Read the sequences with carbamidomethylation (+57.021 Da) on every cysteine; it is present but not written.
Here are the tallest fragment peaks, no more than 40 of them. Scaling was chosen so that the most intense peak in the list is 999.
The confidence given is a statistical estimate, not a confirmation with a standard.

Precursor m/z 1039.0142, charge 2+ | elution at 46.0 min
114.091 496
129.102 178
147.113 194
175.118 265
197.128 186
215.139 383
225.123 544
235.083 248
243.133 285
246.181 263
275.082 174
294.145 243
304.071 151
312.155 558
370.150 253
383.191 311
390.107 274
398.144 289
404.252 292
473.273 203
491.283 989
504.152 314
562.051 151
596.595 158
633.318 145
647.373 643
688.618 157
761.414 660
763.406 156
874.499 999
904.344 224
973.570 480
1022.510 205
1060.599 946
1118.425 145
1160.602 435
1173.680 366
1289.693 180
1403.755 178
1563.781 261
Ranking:
  [Acetyl]-VTSANCNDLSVINGVSGTVK 0.90
Mods: acetylation on the N-terminus
Precursor error: -0.9 ppm
Cleavages seen: 11 of 19
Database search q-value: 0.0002
Order not shown by the fragments: V1-T2, S3-D8, G14-V15, G17-T18
Assignments:
114.091 496 a1
129.102 178 y1-H2O
147.113 194 y1
175.118 265 ?
197.128 186 ?
215.139 383 a2
225.123 544 b2-H2O
235.083 248 ?
243.133 285 b2
246.181 263 y2
275.082 174 internal-NC
294.145 243 ?
304.071 151 ?
312.155 558 b3-H2O
370.150 253 ?
383.191 311 b4-H2O
390.107 274 internal-CND
398.144 289 ?
404.252 292 y4
473.273 203 y5-H2O
491.283 989 y5
504.152 314 internal-NCND
562.051 151 ?
596.595 158 ?
633.318 145 ?
647.373 643 y7
688.618 157 ?
761.414 660 y8
763.406 156 ?
874.499 999 y9
904.344 224 b8
973.570 480 y10
1022.510 205 ?
1060.599 946 y11
1118.425 145 ?
1160.602 435 ?
1173.680 366 y12
1289.693 180 ?
1403.755 178 ?
1563.781 261 ?

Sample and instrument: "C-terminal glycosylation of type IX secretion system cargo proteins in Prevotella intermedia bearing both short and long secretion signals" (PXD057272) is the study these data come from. The biological source of the sample is Prevotella intermedia ATCC 25611 = DSM 20706. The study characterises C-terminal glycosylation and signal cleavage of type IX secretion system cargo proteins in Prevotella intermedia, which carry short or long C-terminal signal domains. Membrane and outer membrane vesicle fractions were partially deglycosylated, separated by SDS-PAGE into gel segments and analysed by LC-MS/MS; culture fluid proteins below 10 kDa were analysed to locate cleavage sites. Experimental condition: strain: ATCC 25611; medium: brain-heart infusion and tryptic soy broth with hemin, vitamin K and cysteine; time: 24 h growth. The protease here was trypsin. The instrument was Orbitrap Fusion Lumos.